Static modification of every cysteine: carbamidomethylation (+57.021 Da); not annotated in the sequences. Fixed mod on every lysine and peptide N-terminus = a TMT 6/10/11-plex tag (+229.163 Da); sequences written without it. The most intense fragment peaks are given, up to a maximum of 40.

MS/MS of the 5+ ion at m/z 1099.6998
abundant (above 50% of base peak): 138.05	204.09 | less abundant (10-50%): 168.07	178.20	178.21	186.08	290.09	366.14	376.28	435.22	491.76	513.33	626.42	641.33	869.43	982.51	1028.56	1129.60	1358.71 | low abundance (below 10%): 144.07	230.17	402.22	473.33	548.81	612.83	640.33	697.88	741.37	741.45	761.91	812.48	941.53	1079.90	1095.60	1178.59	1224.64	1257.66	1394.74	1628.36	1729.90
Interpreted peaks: none
Peptide call: unknown
Precursor neutral mass: 5493.463 Da

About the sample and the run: This one is from Mus musculus. Experimental condition: run type: fraction series; material: liver; genotype: Hlcs floxed; time: 24 h fasted; tmt mix: eGFP-injected control and iCre-injected Hlcs liver knockout; fraction: 1. Proteins were cut into peptides with trypsin. Fragmentation by HCD; spectra measured on Orbitrap Fusion Lumos.